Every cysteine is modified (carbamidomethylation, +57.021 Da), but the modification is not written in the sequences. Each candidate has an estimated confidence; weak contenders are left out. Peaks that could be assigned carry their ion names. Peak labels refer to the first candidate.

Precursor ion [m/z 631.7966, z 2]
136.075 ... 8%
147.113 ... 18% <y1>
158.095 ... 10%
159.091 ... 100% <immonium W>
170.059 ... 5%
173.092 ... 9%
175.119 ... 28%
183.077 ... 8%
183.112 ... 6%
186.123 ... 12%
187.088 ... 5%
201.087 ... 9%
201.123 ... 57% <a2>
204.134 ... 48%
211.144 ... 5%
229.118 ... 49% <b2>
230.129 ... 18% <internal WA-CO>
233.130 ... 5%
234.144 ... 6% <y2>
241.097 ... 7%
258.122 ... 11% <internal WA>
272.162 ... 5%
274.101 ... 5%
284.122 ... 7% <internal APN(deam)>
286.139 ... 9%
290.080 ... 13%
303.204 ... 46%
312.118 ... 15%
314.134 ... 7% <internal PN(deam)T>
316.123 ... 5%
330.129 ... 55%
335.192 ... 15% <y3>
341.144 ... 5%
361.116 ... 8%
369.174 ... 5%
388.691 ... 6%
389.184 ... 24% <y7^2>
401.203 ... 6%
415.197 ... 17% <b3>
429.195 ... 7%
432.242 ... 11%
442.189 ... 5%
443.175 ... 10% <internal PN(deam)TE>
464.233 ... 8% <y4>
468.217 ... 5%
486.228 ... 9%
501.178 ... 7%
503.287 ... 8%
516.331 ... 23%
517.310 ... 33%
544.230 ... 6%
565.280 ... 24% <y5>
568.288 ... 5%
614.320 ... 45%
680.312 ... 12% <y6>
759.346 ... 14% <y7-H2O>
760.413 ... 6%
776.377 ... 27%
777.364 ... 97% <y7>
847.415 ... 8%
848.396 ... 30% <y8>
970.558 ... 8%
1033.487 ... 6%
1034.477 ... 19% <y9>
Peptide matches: {"VEWAPN(deam)TETSK": "confident, 99%"}
Formula: C55H83N13O21 | Calculated mass: 1261.5826 Da | Intensity explained: 49% | Bond coverage: 9 of 10 | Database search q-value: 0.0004 | Protein match: Fumarate hydratase class I (fumA, Q1LL24) | Location: 320-330 | Species: Cupriavidus metallidurans | Observed mass: 1261.579 Da | Stretches of unproven order: V1-E2

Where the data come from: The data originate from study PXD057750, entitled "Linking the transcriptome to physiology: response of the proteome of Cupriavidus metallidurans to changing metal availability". The sample derives from Cupriavidus metallidurans CH34. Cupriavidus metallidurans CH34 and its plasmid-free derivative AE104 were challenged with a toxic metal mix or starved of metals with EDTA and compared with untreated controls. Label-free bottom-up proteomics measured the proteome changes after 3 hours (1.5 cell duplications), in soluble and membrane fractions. Experimental condition: medium: Tris-buffered mineral salt medium with sodium gluconate. Cleaved with trypsin. The fragmentation method was HCD, and the measurements were made on Orbitrap Exploris 480.